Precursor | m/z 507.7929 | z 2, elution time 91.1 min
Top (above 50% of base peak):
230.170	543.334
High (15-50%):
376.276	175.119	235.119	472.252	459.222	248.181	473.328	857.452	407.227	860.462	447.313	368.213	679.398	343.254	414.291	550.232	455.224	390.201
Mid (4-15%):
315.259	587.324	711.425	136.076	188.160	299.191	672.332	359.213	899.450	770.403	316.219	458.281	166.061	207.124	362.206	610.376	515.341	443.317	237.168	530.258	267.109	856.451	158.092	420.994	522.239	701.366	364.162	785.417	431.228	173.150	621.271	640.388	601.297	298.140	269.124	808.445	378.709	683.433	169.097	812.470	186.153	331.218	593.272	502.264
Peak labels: 158.09 y1-NH3 | 175.12 y1 | 230.17 tag ion | 298.14 internal-AEP | 315.26 a1 | 343.25 b1 | 414.29 b2 | 455.22 y4-NH3 | 472.25 y4 | 515.34 a3 | 543.33 b3 | 601.30 y5 | 640.39 b4 | 672.33 y6 | 683.43 a5 | 711.43 b5
Peptide call: (tmt)-LAEPAER
Estimated confidence: 99%
Mods: a TMT 6/10/11-plex tag on the N-terminus
Formula: C41[13C]4H76N11[15N]O14
Neutral mass: 1013.571 Da
Residues whose order the peaks leave open: none

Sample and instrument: Sample organism: Homo sapiens. The sample: material: lung tissue; clinical group: never-smoker lung adenocarcinoma without EGFR or ALK alteration; extract: tryptic peptides, high-pH reversed-phase fraction, global proteome; fraction: 1. The proteins had been digested by trypsin. Instrument = Q Exactive; fragmentation = HCD.